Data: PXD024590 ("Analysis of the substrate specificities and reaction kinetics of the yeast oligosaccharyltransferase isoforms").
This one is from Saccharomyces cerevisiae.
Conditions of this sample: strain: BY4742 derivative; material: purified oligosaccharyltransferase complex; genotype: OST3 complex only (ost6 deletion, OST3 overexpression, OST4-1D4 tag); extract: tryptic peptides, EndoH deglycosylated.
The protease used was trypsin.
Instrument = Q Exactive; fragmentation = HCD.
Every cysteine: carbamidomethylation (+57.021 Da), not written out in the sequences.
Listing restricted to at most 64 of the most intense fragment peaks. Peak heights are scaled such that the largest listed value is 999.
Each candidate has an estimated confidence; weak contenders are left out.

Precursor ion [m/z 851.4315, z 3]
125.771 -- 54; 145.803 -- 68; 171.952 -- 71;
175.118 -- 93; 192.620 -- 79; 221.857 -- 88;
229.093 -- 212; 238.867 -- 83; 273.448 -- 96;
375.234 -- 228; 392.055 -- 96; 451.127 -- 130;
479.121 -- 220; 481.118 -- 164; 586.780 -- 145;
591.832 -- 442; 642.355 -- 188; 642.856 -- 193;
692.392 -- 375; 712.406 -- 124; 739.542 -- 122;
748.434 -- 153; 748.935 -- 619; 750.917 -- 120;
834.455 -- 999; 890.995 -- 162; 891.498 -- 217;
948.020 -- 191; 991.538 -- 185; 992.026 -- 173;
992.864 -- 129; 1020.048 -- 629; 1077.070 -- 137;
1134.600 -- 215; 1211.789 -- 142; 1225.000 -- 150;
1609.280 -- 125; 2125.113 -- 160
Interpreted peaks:
175.12 y1
375.23 y3
591.83 y10++
642.36 y11++
748.43 y13++
834.46 y15++
891.00 y16++
948.02 y17++
991.54 y18++
1020.05 y19++
1077.07 y20++
229.09 b2
642.86 y11++ iso1
891.50 y16++ iso1
Match: NNGNNGSNLGDIVTPTIQRPDVTR
Conf.: almost certain
Modified residues: none
Molecular formula: C104H174N36O39
Error: -0.5 ppm
Share of listed intensity explained: 52%
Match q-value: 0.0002
Protein match: Protein MUK1 (MUK1, Q02866)
Location: 449-472
Neutral mass: 2551.273 Da